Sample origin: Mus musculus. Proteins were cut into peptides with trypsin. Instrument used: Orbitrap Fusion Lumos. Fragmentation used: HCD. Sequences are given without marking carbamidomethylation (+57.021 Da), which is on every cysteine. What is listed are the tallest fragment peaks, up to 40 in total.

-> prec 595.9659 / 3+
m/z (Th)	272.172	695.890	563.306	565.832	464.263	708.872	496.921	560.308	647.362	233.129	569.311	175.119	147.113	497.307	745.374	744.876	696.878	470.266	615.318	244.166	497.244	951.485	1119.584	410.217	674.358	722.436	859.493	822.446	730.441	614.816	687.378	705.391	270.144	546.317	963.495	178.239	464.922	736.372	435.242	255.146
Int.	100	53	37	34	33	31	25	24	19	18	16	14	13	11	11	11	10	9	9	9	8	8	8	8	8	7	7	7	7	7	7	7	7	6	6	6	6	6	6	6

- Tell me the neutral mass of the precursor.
  (m/z − 1.00728) × 3 = 1784.876 Da.

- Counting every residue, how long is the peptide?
  15 residues in total.

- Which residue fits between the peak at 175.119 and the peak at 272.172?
  It works out to 97.053, which fits proline (P) (residue mass 97.053).

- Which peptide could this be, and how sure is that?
  [-17.0265]-QSVPYHQAALLRS[+79.9663]PR 99%

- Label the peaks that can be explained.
  y2 272.172, y12-H3PO4²⁺ 695.890, prec-H3PO4³⁺ 563.306, y10-H3PO4²⁺ 565.832, b13-H3PO4²⁺ 708.872, y12³⁺ 496.921, y11-H3PO4²⁺ 647.362, y1 175.119, y9-H3PO4²⁺ 497.307, y12²⁺ M+1 745.374, y12²⁺ 744.876, y10²⁺ M+1 615.318, b12²⁺ 674.358, y10²⁺ 614.816, a3 270.144, y12-NH3²⁺ 736.372, y2-NH3 255.146